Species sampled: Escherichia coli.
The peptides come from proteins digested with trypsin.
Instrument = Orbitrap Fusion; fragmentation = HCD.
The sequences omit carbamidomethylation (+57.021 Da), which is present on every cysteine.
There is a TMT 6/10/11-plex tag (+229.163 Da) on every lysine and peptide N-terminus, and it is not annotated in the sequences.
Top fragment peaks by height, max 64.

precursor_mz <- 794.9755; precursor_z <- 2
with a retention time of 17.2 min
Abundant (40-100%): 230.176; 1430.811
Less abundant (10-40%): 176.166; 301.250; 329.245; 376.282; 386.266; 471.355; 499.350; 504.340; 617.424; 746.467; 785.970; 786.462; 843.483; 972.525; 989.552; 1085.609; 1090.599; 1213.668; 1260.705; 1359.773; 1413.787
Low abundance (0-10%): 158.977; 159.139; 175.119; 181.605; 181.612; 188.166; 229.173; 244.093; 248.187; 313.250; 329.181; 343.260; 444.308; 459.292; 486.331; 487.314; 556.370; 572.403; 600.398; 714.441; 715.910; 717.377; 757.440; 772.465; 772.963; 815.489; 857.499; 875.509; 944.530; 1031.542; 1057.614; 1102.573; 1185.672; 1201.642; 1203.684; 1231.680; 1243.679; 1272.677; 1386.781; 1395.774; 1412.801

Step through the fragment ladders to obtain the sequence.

Neutral precursor mass: 1587.936 Da, from m/z 794.9755 at charge 2+.

Here is the y series, read from the C-terminus and starting from water plus a proton (19.018):
y1 376.282: +357.264 = K(+229.16)
y2 504.340: +128.058 = Q
y3 617.424: +113.084 = L/I
y4 746.467: +129.043 = E
y5 875.509: +129.042 = E
y6 989.552: +114.043 = N
y7 1090.599: +101.047 = T
y8 1203.684: +113.085 = L/I
y9 1260.705: +57.021 = G
Delta mass, final y ion to intact peptide (MH+): 328.24 = V with the terminal +229.16

b ions, from the N-terminus, starting at a proton (1.007):
b1 329.245: +328.238 = V with the terminal +229.16
b2 386.266: +57.021 = G
b3 499.350: +113.084 = L/I
b4 600.398: +101.048 = T
b5 714.441: +114.043 = N
b6 843.483: +129.042 = E
b7 972.525: +129.042 = E
b8 1085.609: +113.084 = L/I
b9 1213.668: +128.059 = Q
What remains between the final b ion and the whole peptide (MH+, less water)? 357.27 = K(+229.16)

The spectrum is assigned to VGLTNEELQK, calculated mass 1587.924 Da. Telling L from I takes more than these masses.

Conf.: 99%
Marked peaks: 244.093 (int(NE)), 301.250 (a1), 329.181 (int(LTN)), 329.245 (b1), 376.282 (y1), 386.266 (b2), 471.355 (a3), 486.331 (y2-H2O), 487.314 (y2-NH3), 499.350 (b3), 504.340 (y2), 572.403 (a4), 600.398 (b4), 617.424 (y3), 714.441 (b5), 746.467 (y4), 785.970 (parent-H2O 2+), 786.462 (parent-NH3 2+), 815.489 (a6), 843.483 (b6), 857.499 (y5-H2O), 875.509 (y5), 944.530 (a7), 972.525 (b7), 989.552 (y6), 1057.614 (a8), 1085.609 (b8), 1090.599 (y7), 1185.672 (y8-H2O), 1203.684 (y8), 1213.668 (b9), 1243.679 (y9-NH3), 1260.705 (y9)